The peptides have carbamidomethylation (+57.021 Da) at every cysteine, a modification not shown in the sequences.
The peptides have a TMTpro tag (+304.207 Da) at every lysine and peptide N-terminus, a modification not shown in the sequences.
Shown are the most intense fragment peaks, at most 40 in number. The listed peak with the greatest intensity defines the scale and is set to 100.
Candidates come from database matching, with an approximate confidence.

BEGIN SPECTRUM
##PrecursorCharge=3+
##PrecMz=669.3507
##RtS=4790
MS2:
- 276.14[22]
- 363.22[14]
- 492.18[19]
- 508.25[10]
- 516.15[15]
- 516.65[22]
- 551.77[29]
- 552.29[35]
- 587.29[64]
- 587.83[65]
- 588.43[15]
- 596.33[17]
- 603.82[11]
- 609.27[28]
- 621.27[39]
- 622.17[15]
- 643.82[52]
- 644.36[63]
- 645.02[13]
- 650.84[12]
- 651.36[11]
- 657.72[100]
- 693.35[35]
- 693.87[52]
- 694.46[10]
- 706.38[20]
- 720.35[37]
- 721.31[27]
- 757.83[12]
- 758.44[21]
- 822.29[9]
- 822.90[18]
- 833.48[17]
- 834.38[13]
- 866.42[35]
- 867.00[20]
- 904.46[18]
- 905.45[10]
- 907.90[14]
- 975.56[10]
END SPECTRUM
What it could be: {"SGEQPDLAAIVEESTR": "very high"}
Mods: only the fixed ones
Chemical formula: C78[13C]7H141N21[15N]2O32
Theoretical neutral mass: 2005.0289 Da
Precursor mass error: +0.7 ppm
Share of listed intensity explained: 48%
Cleavages seen: 9 of 15
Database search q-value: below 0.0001
From protein: asparagine synthase (glutamine-hydrolyzing) (KY5_0162c, A0A291Q0G2)
Protein positions: 236-251
Taxon: Streptomyces formicae
Peak labels: 276.14 = y(2) | 363.22 = y(3) | 492.18 = y(4) | 621.27 = y(5) | 720.35 = y(6) | 833.48 = y(7) | 904.46 = y(8) | 975.56 = y(9) | 650.84 = y(12)++ | 706.38 = b(4) | 552.29 = b(8)++ | 587.29 = b(9)++ | 643.82 = b(10)++ | 693.87 = b(11)++ | 757.83 = b(12)++ | 822.90 = b(13)++ | 866.42 = b(14)++ | 622.17 = y(5) isotope | 905.45 = y(8) isotope

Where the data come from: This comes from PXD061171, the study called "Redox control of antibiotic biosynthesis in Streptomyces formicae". The sample under study is from Streptomyces formicae. Conditions of this sample: material: whole-cell biomass; medium: SFM agar; time: 5 days growth. The sample was digested using trypsin. MS/MS on Orbitrap Eclipse, fragmentation by CID. Expect fragment mass errors of up to 0.5 m/z.